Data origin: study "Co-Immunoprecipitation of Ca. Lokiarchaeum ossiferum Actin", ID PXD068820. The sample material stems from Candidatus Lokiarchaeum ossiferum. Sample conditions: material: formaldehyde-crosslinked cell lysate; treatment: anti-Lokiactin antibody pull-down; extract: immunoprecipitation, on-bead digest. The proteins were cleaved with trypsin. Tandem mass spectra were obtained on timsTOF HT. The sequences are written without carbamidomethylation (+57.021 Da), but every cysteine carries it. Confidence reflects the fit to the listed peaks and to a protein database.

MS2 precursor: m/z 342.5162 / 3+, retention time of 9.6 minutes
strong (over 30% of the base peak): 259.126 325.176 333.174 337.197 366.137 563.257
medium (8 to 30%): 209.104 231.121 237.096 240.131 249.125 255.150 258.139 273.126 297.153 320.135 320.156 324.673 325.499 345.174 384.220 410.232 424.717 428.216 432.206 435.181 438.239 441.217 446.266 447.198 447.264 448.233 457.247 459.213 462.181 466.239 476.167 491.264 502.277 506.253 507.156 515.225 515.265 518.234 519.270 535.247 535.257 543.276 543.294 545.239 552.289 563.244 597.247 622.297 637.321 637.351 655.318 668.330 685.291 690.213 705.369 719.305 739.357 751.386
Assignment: KHAENLGEK
P(correct): 80%
Runners-up: none of these, probability 20%
Fragment assignments:
563.257,b5-NH3
333.174,y3
337.197,b3
259.126,y2-NH3
466.239,b4
345.174,y6²⁺
543.276,y5-NH3
446.266,y4
448.233,b4-H2O